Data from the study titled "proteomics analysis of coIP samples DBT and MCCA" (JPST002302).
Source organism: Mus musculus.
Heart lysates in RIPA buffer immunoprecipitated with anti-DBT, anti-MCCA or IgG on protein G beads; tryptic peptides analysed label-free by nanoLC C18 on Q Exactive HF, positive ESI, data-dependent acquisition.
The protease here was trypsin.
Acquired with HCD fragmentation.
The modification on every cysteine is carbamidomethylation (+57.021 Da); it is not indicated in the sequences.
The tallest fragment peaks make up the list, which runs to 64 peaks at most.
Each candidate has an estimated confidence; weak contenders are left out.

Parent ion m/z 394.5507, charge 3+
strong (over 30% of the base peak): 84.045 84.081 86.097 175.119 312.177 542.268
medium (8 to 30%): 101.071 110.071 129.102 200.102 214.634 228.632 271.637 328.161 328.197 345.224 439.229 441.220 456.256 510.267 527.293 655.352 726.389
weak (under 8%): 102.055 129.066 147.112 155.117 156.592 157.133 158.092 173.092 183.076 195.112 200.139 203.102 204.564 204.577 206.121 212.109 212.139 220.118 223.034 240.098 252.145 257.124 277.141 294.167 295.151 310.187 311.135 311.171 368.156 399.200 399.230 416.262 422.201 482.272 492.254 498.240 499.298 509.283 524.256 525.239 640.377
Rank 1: KAQQAITEHR
Conf.: very strong, 99%
Molecular formula: C49H84N18O16 | Theoretical neutral mass: 1180.6313 Da | Precursor error: -0.8 ppm | Share of listed intensity explained: 81% | Protein match: Small ribosomal subunit protein mS26 (Mrps26, Q80ZS3) | Protein's organism: Mus musculus | Neutral mass: 1180.630 Da
Fragment matches: [(175.119, "y1"), (312.177, "y2"), (156.592, "y2++"), (441.220, "y3"), (542.268, "y4"), (271.637, "y4++"), (655.352, "y5"), (726.389, "y6"), (200.139, "b2"), (328.197, "b3"), (456.256, "b4"), (228.632, "b4++"), (527.293, "b5"), (640.377, "b6"), (158.092, "y1-NH3"), (294.167, "y2-H2O"), (295.151, "y2-NH3"), (212.109, "y3-H2O++"), (524.256, "y4-H2O"), (525.239, "y4-NH3"), (310.187, "b3-H2O"), (311.171, "b3-NH3"), (439.229, "b4-NH3"), (220.118, "b4-NH3++"), (509.283, "b5-H2O"), (510.267, "b5-NH3"), (499.298, "a5"), (200.102, "internal AQ"), (257.124, "internal QQ"), (328.161, "internal AQQ"), (368.156, "internal TEH"), (399.200, "internal AQQA"), (84.045, "imm E-H2O"), (84.081, "imm K-NH3"), (86.097, "imm L/I"), (101.071, "imm Q"), (102.055, "imm E"), (110.071, "imm H")]